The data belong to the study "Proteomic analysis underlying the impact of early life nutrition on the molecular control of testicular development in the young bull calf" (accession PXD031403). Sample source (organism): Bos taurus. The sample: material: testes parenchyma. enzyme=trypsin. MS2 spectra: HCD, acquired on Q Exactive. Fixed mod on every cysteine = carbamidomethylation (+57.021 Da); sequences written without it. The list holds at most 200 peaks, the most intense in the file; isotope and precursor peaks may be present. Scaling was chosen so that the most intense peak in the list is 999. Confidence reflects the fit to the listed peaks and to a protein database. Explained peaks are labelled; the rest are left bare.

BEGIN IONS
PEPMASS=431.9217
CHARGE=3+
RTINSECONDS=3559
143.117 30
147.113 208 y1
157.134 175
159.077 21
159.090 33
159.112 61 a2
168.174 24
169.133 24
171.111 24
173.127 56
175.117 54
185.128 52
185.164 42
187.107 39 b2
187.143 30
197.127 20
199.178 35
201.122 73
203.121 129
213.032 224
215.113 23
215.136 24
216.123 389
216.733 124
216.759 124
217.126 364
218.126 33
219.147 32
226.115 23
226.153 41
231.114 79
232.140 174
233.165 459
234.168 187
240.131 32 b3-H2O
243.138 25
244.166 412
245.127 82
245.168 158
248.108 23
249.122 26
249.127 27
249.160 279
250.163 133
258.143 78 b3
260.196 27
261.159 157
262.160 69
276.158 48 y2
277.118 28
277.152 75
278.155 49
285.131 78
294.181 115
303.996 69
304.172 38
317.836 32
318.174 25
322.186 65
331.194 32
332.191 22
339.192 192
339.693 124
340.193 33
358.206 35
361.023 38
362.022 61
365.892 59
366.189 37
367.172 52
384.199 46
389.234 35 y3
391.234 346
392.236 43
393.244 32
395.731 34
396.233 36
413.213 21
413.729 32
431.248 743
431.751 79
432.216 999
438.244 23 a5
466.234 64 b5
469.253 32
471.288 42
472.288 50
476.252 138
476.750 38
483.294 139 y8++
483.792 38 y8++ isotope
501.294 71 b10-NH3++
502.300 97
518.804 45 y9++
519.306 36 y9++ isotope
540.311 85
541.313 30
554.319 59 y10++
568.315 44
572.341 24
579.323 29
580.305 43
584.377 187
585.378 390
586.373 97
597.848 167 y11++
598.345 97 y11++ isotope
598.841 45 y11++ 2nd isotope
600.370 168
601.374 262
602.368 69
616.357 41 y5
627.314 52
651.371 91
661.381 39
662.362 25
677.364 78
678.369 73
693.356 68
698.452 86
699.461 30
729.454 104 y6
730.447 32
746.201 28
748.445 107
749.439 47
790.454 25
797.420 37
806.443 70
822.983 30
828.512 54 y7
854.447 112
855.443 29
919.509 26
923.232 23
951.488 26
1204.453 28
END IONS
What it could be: {"VSAAHVINIIEK": "highly likely"}
Formula: C58H100N16O17
Calculated monoisotopic mass: 1292.7452 Da
Precursor mass error: -1.5 ppm
Matched intensity: 12%
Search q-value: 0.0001
Protein match: ATP binding cassette subfamily B member 1 (ABCB1, A0A3Q1MAB2)
Residues: 998-1009
Neutral mass: 1292.743 Da
Stretches of unproven order: N8-I9
Likely co-fragmented peptide: ALHFVFK, 2+, precursor 431.25. Ions: b2 185.128, y2 294.181, b3 322.186, y3 393.244, b4 469.253, y4 540.311, b5 568.315, y6 790.454